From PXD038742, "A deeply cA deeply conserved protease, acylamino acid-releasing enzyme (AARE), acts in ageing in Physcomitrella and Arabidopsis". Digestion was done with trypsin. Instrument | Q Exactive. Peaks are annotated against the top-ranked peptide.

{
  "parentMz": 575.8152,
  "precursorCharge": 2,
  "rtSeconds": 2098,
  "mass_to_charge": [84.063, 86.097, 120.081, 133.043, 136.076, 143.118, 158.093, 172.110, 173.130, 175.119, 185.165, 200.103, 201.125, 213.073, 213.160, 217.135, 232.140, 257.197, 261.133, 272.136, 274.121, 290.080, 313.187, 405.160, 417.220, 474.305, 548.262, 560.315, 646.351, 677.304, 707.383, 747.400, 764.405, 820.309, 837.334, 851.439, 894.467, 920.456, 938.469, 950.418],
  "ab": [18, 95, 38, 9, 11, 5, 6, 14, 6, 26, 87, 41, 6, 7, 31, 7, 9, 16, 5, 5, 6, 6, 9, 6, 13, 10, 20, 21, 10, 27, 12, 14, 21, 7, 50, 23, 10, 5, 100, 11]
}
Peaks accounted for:
175.12 y_1
232.14 y_2
560.32 y_5
707.38 y_6
764.41 y_7
851.44 y_8
938.47 y_9
213.16 b_2
158.09 y_1-NH3
417.22 y_8-H2O²⁺
920.46 y_9-H2O
185.17 a_2
173.13 internal-LS-CO
201.13 internal-LS
86.10 imm. L/I
120.08 imm. F
Proposed peptide: VLSSGFSQLGR (0.99)
Modified residues: none
Calculated mass: 1149.6142 Da
Precursor error: +1.4 ppm
Intensity explained: 61%
Bond coverage: 7 of 10
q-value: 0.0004
From protein: Myb-like domain-containing protein (LOC112273491, A0A2K1IUS1)
Residues: 530-540
Residues whose order the peaks leave open: V1-L2, S7-L9
Probably co-isolated: C(+57.02)PFTGDVSIR [z=2] - b_3 405.16, y_4 474.31, y_6 646.35, y_7 747.40, y_8 894.47